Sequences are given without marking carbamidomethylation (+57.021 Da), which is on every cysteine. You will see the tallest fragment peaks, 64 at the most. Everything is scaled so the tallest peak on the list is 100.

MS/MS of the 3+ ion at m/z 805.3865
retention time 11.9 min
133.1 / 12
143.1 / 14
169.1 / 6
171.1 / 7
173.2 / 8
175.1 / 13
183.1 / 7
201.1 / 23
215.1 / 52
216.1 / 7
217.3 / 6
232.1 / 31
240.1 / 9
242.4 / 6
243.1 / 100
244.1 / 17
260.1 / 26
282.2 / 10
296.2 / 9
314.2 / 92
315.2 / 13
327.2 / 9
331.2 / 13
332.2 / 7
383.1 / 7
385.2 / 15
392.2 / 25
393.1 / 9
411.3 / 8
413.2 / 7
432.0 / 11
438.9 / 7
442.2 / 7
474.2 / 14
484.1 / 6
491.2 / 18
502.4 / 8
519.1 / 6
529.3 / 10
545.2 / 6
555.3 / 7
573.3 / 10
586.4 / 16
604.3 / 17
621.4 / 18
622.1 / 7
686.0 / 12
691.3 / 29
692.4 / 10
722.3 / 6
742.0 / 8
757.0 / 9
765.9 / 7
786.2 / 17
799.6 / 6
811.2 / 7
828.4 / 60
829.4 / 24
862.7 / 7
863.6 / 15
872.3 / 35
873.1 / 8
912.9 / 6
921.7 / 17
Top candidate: IEAVCVGDSIEAINDHSIVGCR - 99%
Elemental formula: C99H164N30O36S2 | Intensity explained: 61% | Bonds covered: 15 of 21 | Stretches of unproven order: I1-E2, G7-D8, S9-I10, A12-I13, N14-D15, G20-C21
Interpreted peaks: y1 at 175.1; a2 at 215.1; b2 at 243.1; b3-H2O at 296.2; b3 at 314.2; a4 at 385.2; y3 at 392.2; y3 iso1 at 393.1; b4 at 413.2; y4-NH3 at 474.2; y4 at 491.2; y9^2 at 529.3; b5-H2O at 555.3; b5 at 573.3; y5 at 604.3; y11^2 at 621.4; y12^2 at 686.0; y6 at 691.3; y6 iso1 at 692.4; y14^2 at 786.2; y7 at 828.4; y7 iso1 at 829.4; y16^2 at 872.3; y17^2 at 921.7

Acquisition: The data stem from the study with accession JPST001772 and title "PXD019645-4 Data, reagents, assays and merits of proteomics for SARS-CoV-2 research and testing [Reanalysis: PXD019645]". Digestion protease: trypsin. Acquisition was done on Orbitrap Fusion Lumos. Fragment masses are of low resolution, good to about 0.5 m/z.